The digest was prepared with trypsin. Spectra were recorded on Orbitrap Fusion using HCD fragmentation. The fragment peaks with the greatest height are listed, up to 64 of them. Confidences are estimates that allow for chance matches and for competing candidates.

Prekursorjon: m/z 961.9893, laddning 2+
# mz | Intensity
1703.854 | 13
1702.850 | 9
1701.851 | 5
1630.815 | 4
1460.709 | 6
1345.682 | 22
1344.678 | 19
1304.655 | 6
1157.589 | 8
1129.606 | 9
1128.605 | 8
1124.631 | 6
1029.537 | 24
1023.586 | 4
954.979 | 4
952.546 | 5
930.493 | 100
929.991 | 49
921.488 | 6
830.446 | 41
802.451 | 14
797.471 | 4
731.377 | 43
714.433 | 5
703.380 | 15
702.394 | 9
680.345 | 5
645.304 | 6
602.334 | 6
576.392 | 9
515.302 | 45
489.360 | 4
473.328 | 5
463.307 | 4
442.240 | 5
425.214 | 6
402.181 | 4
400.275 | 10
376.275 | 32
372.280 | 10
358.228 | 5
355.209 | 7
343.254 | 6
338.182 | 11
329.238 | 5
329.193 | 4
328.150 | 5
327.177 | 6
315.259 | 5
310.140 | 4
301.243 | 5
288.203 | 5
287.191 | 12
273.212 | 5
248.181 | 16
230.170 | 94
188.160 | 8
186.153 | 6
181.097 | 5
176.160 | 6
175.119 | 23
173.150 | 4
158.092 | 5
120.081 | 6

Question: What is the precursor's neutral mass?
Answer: 1921.964 Da [(m/z − 1.00728) × 2].

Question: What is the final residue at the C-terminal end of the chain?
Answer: R (arginine).

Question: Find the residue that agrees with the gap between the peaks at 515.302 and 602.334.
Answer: They sit 87.032 apart, and that matches serine (S) (residue mass 87.032).

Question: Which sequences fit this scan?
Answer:
#1 (tmt)-GLDSEVPTEFLSPM(ox)R: 0.99

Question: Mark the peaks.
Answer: 120.081 Imm-F; 158.092 y_1-17; 175.119 y_1; 230.170 tag ion; 287.191 b_1; 310.140 int. PTE-18; 328.150 int. PTE; 355.209 y_3-64; 372.280 a_2; 400.275 b_2; 402.181 y_3-17; 442.240 y_4-64; 515.302 b_3; 602.334 b_4; 702.394 y_6-64; 703.380 a_5; 731.377 b_5; 802.451 a_6; 830.446 b_6; 929.991 p-64(2+); 930.493 p-64(2+)+i; 1029.537 y_9-64; 1128.605 y_10-64; 1129.606 y_10-64+i; 1157.589 b_9; 1304.655 b_10; 1344.678 y_12-64; 1345.682 y_12-64+i

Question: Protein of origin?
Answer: FI17814p1 (plx, E1JJ52), residues 828 to 842.